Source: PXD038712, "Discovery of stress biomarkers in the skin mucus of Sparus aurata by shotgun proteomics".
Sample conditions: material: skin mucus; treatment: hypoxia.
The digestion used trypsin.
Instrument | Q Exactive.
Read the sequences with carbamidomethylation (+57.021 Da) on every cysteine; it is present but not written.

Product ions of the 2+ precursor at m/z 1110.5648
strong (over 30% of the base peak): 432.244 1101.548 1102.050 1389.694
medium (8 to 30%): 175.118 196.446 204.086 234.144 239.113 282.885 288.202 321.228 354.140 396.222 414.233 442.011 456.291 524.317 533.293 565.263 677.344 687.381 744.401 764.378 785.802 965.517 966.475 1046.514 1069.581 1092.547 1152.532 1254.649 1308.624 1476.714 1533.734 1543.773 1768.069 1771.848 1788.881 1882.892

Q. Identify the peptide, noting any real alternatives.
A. KPLGQYGPAGVADTTSGSTPTSK
Match confidence: confident, 99%

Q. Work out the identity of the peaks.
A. 234.144 -> y2, 432.244 -> y4, 533.293 -> y5, 677.344 -> y7, 764.378 -> y8, 966.475 -> y10, 1152.532 -> y12, 1308.624 -> y14, 1476.714 -> y16, 1533.734 -> y17, 1046.514 -> y22^2+, 524.317 -> b5, 687.381 -> b6, 744.401 -> b7, 1254.649 -> b13, 1543.773 -> b16, 1788.881 -> b19, 414.233 -> y4-H2O, 321.228 -> b3-H2O, 1771.848 -> b19-NH3, 1101.548 -> parent-H2O^2+, 1102.050 -> parent-NH3^2+, 396.222 -> internal-PLGQ

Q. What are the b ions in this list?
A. b5, b6, b7, b13, b16 and b19.